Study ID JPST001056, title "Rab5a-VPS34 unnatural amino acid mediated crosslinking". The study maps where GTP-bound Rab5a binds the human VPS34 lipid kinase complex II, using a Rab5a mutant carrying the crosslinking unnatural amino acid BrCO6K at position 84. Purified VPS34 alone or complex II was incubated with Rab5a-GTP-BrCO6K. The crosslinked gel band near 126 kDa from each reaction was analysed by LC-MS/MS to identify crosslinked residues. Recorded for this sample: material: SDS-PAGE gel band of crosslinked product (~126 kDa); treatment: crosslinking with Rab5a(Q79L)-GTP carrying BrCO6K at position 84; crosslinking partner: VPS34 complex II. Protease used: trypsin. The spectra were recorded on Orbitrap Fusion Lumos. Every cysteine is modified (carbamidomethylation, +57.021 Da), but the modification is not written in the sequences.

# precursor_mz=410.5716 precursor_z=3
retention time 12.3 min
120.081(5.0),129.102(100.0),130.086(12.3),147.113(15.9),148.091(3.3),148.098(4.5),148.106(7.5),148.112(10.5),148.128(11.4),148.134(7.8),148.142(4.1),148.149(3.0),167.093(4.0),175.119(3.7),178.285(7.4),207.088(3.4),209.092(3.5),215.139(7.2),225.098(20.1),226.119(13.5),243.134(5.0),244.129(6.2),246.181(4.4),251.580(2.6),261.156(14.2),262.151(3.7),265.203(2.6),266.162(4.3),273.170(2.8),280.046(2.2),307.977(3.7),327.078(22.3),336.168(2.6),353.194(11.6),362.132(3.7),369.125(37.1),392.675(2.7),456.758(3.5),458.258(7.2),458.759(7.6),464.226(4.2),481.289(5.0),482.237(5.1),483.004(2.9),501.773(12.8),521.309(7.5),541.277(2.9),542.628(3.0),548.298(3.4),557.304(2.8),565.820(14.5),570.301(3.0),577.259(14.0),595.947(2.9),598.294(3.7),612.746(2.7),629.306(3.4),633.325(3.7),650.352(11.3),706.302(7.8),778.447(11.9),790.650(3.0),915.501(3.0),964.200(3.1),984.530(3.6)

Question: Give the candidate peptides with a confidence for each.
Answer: VKSHKEFLNK
ID confidence: very strong

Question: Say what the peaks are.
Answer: imm(F) = 120.081, y1-H2O = 129.102, y1-NH3 = 130.086, y1 = 147.113, y2-NH3 = 244.129, y2 = 261.156, int KSH = 353.194, y7++ = 458.258, y7++ isotope = 458.759, int KSHK = 481.289, int SHKE = 482.237, y8++ = 501.773, y4 = 521.309, y9-NH3++ = 557.304, y9++ = 565.820, y5-NH3 = 633.325, y5 = 650.352, y6 = 778.447, y7 = 915.501, y8-H2O = 984.530

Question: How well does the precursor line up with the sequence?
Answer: theoretical_mz=410.5715; error=+0.1 ppm.